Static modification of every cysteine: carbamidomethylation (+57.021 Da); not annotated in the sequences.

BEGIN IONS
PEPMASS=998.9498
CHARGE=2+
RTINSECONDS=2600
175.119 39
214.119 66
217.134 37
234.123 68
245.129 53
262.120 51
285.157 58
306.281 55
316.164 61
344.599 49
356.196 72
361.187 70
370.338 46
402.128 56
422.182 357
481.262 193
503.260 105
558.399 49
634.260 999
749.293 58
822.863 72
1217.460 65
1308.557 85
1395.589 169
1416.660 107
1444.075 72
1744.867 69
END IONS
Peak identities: 175.119 is y1 +R; 422.182 is y3 +SC; 634.260 is y5 +PD; 749.293 is y6 +D; 1308.557 is y12; 1395.589 is y13 +S; 356.196 is b4; 503.260 is b5 +F; 214.119 is int VN; 234.123 is int NF-CO; 262.120 is int NF; 285.157 is int AVN; 361.187 is int VNF
Plausible peptides: {"AAVNFVSGSNTSLDPDSCR": 0.90}
Mods: only the fixed ones
Precursor error: -5.3 ppm
Bonds covered: 8 of 18
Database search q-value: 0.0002
Taxon: Madurella mycetomatis
Neutral mass: 1995.885 Da

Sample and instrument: Origin (species): Madurella mycetomatis. The proteins had been digested by trypsin. Instrument used: Q Exactive. Fragmentation used: HCD.